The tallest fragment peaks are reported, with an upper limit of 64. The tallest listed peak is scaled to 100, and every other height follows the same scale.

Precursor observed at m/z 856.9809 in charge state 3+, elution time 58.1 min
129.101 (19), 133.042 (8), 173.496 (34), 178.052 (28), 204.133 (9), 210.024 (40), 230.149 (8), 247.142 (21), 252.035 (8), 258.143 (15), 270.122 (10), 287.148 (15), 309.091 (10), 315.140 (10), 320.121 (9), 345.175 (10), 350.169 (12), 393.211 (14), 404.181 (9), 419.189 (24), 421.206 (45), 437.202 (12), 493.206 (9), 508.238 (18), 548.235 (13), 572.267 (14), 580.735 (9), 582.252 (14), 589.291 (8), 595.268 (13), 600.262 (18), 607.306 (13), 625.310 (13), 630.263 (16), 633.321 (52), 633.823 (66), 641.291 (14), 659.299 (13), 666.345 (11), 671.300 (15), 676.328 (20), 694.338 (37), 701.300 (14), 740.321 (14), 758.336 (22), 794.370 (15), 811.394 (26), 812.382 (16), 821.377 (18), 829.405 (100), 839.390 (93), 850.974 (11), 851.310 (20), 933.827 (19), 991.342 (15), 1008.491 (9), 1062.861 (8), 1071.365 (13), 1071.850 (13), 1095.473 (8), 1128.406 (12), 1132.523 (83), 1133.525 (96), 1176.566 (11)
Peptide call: QWLC[Carbamidomethyl]DGSDDC[Carbamidomethyl]GDGSDEAAHC[Carbamidomethyl]EGK
Certainty: 0.90
Monoisotopic mass: 2567.9224 Da | Explained intensity: 13% | Bond coverage: 9 of 22 | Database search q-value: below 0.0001 | Taxon: Mus musculus
Ions assigned:
129.10 → y1-H2O
133.04 → imm C(cam)
204.13 → y2
287.15 → a2
315.14 → b2
493.21 → y4
580.74 → y11^2
630.26 → y5
701.30 → y6
850.97 → precursor-H2O^3
851.31 → precursor-NH3^3
933.83 → y18^2
991.34 → y19^2
1071.37 → y20^2

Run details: Derived from Mus musculus. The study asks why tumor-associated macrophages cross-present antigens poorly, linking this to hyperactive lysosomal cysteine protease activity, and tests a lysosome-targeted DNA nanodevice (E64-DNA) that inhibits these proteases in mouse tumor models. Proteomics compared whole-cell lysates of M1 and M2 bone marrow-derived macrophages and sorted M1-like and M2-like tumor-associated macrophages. enzyme=trypsin. Fragmentation was carried out by HCD, with Orbitrap Fusion Lumos as the instrument.